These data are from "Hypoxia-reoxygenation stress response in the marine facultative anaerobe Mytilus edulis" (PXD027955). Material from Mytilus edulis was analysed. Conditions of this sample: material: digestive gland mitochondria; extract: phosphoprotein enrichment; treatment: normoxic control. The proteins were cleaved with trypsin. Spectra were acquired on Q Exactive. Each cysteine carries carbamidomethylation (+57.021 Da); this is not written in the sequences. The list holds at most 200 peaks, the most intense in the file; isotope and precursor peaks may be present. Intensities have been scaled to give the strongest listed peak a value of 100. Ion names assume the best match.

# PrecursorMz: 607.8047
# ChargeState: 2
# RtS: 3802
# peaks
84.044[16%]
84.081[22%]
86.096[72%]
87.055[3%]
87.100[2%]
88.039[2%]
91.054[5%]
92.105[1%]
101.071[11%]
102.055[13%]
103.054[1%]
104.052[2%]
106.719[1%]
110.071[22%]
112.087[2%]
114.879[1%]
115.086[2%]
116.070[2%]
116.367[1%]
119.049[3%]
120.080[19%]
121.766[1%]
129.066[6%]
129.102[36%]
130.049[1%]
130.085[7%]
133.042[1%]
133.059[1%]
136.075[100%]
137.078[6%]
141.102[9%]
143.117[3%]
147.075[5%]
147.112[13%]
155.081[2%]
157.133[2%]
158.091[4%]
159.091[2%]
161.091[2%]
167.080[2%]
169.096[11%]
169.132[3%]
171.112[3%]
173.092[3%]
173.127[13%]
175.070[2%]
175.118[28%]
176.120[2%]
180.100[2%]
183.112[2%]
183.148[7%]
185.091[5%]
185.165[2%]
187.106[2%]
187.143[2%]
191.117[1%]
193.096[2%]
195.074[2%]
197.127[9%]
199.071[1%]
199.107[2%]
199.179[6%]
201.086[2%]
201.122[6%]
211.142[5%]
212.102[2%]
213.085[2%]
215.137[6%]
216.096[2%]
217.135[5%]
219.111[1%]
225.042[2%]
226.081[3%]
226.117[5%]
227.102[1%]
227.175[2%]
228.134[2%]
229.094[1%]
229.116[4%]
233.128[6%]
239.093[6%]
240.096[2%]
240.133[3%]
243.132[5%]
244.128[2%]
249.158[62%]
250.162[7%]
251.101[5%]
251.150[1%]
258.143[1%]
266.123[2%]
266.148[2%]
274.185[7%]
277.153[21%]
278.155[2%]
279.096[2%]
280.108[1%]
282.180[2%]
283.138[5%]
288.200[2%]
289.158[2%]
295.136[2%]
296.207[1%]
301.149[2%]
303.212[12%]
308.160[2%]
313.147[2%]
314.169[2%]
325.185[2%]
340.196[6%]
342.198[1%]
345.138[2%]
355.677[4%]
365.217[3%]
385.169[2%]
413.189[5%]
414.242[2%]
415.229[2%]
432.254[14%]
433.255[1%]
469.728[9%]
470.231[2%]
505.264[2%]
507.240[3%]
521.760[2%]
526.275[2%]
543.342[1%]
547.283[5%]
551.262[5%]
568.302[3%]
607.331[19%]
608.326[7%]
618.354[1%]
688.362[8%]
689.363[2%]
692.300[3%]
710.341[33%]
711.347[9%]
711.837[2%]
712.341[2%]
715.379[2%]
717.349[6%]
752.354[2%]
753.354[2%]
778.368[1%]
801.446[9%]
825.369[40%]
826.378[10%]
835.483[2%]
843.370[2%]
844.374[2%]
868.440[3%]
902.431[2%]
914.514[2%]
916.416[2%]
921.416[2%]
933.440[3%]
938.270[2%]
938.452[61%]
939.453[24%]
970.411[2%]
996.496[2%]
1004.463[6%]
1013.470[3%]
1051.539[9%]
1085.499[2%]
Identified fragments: 175.118 y1 +R | 303.212 y2 +K | 432.254 y3 +E | 547.283 y4 +D | 710.341 y5 +Y | 355.677 y5 2+ | 825.369 y6 +D | 413.189 y6 2+ | 938.452 y7 +L | 469.728 y7 2+ | 1051.539 y8 +L | 526.275 y8 2+ | 277.153 b2 +YL | 505.264 b4 +LD | 158.091 y1-NH3 | 414.242 y3-H2O | 415.229 y3-NH3 | 921.416 y7-NH3 | 249.158 a2 | 199.179 internal LL-CO | 201.122 internal LD-CO | 227.175 internal LL | 229.116 internal LD | 240.133 internal EK-H2O | 251.101 internal DY-CO | 258.143 internal EK | 279.096 internal DY | 342.198 internal LLD | 84.044 imm. E-H2O | 84.081 imm. K-NH3 | 86.096 imm. L/I | 88.039 imm. D | 102.055 imm. E | 112.087 imm. R-NH3 | 136.075 imm. Y | 87.100 imm. L/I isotope | 137.078 imm. Y isotope | 176.120 y1 isotope | 250.162 a2 isotope | 278.155 b2 isotope | 433.255 y3 isotope | 470.231 y7 2+ isotope | 711.347 y5 isotope | 826.378 y6 isotope | 939.453 y7 isotope
Assignment: YLLDYDEKR
Confidence: 99%
Mods: none | Elemental formula: C55H83N13O18 | Calculated mass: 1213.5979 Da | From protein: E3.1.3.5 (MEDL_37563, A0A8S3T186) | Protein's organism: Mytilus edulis | Precursor neutral mass: 1213.595 Da